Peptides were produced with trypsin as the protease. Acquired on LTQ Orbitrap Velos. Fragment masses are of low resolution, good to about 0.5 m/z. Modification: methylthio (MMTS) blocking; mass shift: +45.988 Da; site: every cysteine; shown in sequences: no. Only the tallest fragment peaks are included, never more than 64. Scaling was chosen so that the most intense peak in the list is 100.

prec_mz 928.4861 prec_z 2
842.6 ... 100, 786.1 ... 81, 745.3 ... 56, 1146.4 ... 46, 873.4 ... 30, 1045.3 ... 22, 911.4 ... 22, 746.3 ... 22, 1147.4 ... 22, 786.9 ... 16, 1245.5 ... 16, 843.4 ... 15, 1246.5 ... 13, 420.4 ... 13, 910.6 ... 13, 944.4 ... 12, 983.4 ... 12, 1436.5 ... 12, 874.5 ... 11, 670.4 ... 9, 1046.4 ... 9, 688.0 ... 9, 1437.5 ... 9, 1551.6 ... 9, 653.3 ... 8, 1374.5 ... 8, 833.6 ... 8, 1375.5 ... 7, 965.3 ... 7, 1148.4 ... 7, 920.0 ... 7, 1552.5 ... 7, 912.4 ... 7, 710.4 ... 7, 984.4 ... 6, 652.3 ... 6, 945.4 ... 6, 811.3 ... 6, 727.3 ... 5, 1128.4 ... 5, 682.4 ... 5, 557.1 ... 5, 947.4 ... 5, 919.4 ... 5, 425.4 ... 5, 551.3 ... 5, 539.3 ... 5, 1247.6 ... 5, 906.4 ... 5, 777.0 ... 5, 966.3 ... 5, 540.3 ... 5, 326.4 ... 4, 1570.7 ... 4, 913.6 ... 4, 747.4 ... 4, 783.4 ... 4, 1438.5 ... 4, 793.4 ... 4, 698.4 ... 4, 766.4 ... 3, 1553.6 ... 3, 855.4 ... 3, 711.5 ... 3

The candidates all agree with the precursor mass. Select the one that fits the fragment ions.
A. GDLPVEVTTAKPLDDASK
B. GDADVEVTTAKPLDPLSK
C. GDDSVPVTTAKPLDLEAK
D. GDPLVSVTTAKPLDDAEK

A = GDLPVEVTTAKPLDDASK. In terms of matched b and y ions, the counts are 19 for A, 3 for B, 7 for C and 4 for D.

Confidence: secure
Marked peaks: a7 (682.4), y13++ (688.0), b7 (710.4), b7 M+1 (711.5), y7-H2O (727.3), y7 (745.3), y7 M+1 (746.3), a8 (783.4), y15++ (786.1), b8-H2O (793.4), b8 (811.3), y16++ (842.6), y8 (873.4), y8 M+1 (874.5), p-H2O++ (919.4), y9 (944.4), y9 M+1 (945.4), b10-H2O (965.3), b10-H2O M+1 (966.3), b10 (983.4), b10 M+1 (984.4), y10 (1045.3), y10 M+1 (1046.4), y11-H2O (1128.4), y11 (1146.4), y11 M+1 (1147.4), y12 (1245.5), y12 M+1 (1246.5), y13 (1374.5), y13 M+1 (1375.5), b14 (1436.5), b14 M+1 (1437.5), b15 (1551.6), y15 (1570.7)